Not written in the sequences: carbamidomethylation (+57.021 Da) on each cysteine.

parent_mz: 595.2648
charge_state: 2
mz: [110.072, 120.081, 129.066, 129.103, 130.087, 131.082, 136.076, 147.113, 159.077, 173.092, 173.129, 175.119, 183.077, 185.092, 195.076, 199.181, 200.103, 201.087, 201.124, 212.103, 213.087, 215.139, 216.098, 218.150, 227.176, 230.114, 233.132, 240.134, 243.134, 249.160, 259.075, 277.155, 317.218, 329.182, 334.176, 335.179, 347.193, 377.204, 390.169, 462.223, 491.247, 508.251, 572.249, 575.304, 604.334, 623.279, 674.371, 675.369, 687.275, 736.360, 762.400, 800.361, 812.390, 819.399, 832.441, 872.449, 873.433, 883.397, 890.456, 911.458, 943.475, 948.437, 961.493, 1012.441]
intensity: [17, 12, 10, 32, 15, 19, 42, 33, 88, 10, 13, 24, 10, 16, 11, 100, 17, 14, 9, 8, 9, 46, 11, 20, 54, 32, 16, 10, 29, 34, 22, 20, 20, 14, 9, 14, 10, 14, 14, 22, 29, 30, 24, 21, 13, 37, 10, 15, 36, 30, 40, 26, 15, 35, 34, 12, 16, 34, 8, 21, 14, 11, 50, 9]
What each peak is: 175.119: y1 +R; 572.249: y4 +SM[Oxidation]Y; 687.275: y5 +D; 800.361: y6 +I; 243.134: b2 +IE; 390.169: b3 +M[Oxidation]; 508.251: y4-CH4SO; 623.279: y5-CH4SO; 736.360: y6-CH4SO; 883.397: y7-CH4SO; 1012.441: y8-CH4SO; 215.139: a2; 136.076: imm Y
Peptide call: IEM[Oxidation]IDSM[Oxidation]YR (confidence 0.99)
Modified residues: oxidation on M3 and oxidation on M7 | Monoisotopic mass: 1188.5155 Da | Error: -0.4 ppm | Share of listed intensity explained: 26% | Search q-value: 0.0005 | Measured neutral mass: 1188.515 Da | Order not shown by the fragments: I1-E2, S6-Y8

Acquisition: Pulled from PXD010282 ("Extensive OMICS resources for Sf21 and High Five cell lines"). The study covers Spodoptera frugiperda and Trichoplusia ni. Recorded for this sample: strain: Sf21; material: cells; extract: tryptic peptides, high pH reversed-phase prefractionated; method: MaxQuant Andromeda peak list, HCD FTMS. Peptides were produced with trypsin as the protease. Fragments with a clear isotope pattern were recalculated as singly charged ions.